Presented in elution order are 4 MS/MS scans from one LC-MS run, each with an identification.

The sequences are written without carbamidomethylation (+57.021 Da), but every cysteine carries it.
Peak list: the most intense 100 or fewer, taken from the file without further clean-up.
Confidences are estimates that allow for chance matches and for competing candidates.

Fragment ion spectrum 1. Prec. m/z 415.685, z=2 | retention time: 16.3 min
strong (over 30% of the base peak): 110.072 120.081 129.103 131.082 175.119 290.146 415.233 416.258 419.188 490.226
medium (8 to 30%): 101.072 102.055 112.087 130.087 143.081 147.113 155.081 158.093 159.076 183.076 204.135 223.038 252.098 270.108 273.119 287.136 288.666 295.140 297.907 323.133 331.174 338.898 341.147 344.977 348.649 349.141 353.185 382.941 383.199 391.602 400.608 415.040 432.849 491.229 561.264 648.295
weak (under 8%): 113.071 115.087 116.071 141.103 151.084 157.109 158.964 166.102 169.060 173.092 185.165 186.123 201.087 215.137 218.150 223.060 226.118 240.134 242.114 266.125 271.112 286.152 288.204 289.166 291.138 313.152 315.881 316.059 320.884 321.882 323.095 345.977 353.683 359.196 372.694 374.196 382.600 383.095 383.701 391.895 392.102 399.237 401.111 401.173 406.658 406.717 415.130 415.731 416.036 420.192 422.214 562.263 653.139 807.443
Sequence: [-17.0265]-QASAAEDR (prob. 99%)
Calculated monoisotopic mass: 829.3566 Da | Precursor neutral mass: 829.355 Da
Matched peaks: [(490.226, "y4+"), (175.119, "y1+"), (419.188, "y3+"), (290.146, "y2+"), (561.264, "y5+"), (270.108, "b3+"), (323.133, "b4-H2O+"), (183.076, "b2+"), (155.081, "a2+"), (491.229, "y4+ isotope"), (158.093, "y1-NH3+"), (341.147, "b4+"), (648.295, "y6+"), (102.055, "immonium E"), (112.087, "immonium R-NH3"), (273.119, "y2-NH3+"), (252.098, "b3-H2O+"), (101.072, "immonium Q"), (313.152, "a4+"), (562.263, "y5+ isotope"), (420.192, "y3+ isotope"), (157.109, "y1-H2O+"), (271.112, "b3+ isotope"), (242.114, "a3+")]

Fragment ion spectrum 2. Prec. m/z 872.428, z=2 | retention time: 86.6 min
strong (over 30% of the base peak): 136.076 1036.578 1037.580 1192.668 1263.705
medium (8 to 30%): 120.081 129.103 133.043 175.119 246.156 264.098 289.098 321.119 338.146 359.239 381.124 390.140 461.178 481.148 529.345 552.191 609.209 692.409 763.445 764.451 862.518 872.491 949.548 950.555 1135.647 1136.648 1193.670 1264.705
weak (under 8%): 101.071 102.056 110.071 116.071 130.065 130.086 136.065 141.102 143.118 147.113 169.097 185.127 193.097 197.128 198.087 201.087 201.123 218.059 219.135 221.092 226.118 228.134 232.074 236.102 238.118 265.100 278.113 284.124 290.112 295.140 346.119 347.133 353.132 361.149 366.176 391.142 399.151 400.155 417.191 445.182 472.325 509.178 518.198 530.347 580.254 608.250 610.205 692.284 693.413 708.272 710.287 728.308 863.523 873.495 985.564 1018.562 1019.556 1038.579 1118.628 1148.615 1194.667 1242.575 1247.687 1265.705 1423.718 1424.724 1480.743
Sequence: [+43.0058]-GYGCAGVSSVAYGLLAR (prob. 99%)
Calculated monoisotopic mass: 1742.8410 Da | Precursor neutral mass: 1742.841 Da
Matched peaks: [(1036.578, "y10+"), (1192.668, "y12+"), (1037.580, "y10+ isotope"), (136.076, "immonium Y"), (1263.705, "y13+"), (321.119, "b3+"), (763.445, "y7+"), (1193.670, "y12+ isotope"), (949.548, "y9+"), (264.098, "b2+"), (609.209, "b6+"), (1135.647, "y11+"), (175.119, "y1+"), (481.148, "b4+"), (529.345, "y5+"), (692.409, "y6+"), (1264.705, "y13+ isotope"), (862.518, "y8+"), (133.043, "immonium C(cam)"), (552.191, "b5+"), (950.555, "y9+ isotope"), (764.451, "y7+ isotope"), (359.239, "y3+"), (1136.648, "y11+ isotope"), (246.156, "y2+"), (289.098, "internal GCA"), (381.124, "internal YGC"), (1038.579, "y10+ 2nd isotope"), (1194.667, "y12+ 2nd isotope"), (221.092, "internal YG"), (708.272, "b7+"), (346.119, "internal GCAG"), (218.059, "internal GC"), (228.134, "internal AGV"), (236.102, "a2+"), (693.413, "y6+ isotope"), (530.347, "y5+ isotope"), (193.097, "internal YG-CO"), (863.523, "y8+ isotope"), (1265.705, "y13+ 2nd isotope"), (232.074, "internal CA"), (1118.628, "y11-NH3+"), (1019.556, "y10-NH3+"), (1018.562, "y10-H2O+"), (472.325, "y4+"), (185.127, "internal LA"), (265.100, "b2+ isotope")]

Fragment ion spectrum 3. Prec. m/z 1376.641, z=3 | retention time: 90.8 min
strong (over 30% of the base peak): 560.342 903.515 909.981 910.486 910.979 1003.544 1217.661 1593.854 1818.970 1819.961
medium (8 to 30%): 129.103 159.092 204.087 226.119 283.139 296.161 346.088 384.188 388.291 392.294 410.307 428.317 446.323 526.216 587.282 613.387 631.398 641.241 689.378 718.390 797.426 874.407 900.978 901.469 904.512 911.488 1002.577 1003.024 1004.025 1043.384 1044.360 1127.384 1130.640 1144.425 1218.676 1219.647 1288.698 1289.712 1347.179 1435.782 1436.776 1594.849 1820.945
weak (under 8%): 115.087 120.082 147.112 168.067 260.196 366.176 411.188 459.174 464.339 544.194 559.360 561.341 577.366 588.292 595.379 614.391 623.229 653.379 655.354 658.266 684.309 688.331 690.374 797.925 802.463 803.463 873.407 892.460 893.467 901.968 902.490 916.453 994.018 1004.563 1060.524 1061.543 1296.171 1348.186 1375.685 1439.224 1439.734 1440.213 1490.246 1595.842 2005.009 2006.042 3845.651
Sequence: [+42.0106]-QAIDDDCNQTGQMTAGFLDWPQGTFASQVTLEGDKLK (prob. 90%)
Calculated monoisotopic mass: 4126.8888 Da | Precursor neutral mass: 4126.901 Da
Matched peaks: [(910.486, "y17++ isotope"), (909.981, "y17++"), (903.515, "y8+"), (1819.961, "y17+ isotope"), (1818.970, "y17+"), (560.342, "y5+"), (1217.661, "y11+"), (1593.854, "y15+"), (226.119, "internal PQ"), (159.092, "immonium W"), (1003.024, "y18++"), (1002.577, "y9+"), (1594.849, "y15+ isotope"), (904.512, "y8+ isotope"), (388.291, "y3+"), (1288.698, "y12+"), (1435.782, "y13+"), (689.378, "y6+"), (900.978, "y17-H2O++"), (1436.776, "y13+ isotope"), (1289.712, "y12+ isotope"), (797.426, "y15++"), (346.088, "internal DDD"), (1130.640, "y10+"), (901.469, "y17-NH3++"), (283.139, "internal PQG"), (718.390, "y13++"), (129.103, "y1-H2O+"), (384.188, "internal PQGT"), (901.968, "y17-NH3++ isotope"), (802.463, "y7+"), (147.112, "y1+"), (2005.009, "y18+"), (1296.171, "y24-H2O++"), (561.341, "y5+ isotope"), (797.925, "y15++ isotope"), (260.196, "y2+"), (994.018, "y18-H2O++"), (1595.842, "y15+ 2nd isotope"), (120.082, "immonium F"), (803.463, "y7+ isotope"), (459.174, "internal IDDD"), (1060.524, "y19++")]

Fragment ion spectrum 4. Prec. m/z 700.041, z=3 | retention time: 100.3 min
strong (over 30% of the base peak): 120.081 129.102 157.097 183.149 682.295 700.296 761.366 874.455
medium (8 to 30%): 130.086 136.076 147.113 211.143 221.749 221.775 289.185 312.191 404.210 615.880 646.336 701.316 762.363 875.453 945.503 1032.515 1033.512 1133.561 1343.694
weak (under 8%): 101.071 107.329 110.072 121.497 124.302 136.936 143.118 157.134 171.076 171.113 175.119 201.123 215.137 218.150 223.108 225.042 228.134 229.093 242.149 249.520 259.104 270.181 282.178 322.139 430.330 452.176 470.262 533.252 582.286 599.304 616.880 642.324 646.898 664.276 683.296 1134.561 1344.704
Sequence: [+43.0058]-ILNNSGLPITSAIDLEDAAK (prob. 99%)
Calculated monoisotopic mass: 2097.0954 Da | Precursor neutral mass: 2097.101 Da
Matched peaks: [(129.102, "a1+"), (157.097, "b1+"), (761.366, "y7+"), (874.455, "y8+"), (183.149, "internal LP-CO"), (646.336, "y6+"), (1133.561, "y11+"), (211.143, "internal LP"), (147.113, "y1+"), (1343.694, "y13+"), (762.363, "y7+ isotope"), (312.191, "internal PIT"), (1032.515, "y10+"), (404.210, "y4+"), (945.503, "y9+"), (875.453, "y8+ isotope"), (1033.512, "y10+ isotope"), (289.185, "y3+"), (130.086, "y1-NH3+"), (1134.561, "y11+ isotope"), (1344.704, "y13+ isotope"), (201.123, "y2-NH3+"), (270.181, "b2+"), (533.252, "y5+"), (259.104, "internal NSG"), (215.137, "internal IT"), (171.113, "internal GL"), (642.324, "b6+"), (228.134, "internal LN"), (229.093, "internal NN"), (143.118, "internal GL-CO"), (470.262, "internal PITSA"), (218.150, "y2+")]

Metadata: Taxon: Homo sapiens. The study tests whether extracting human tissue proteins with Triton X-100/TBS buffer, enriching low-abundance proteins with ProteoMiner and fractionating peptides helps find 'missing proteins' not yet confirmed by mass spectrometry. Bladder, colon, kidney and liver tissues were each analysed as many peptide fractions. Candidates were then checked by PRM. The sample: material: liver tissue; method: LC-MS/MS, Q Exactive HF. For digestion, trypsin was used. Fragmentation was carried out by HCD.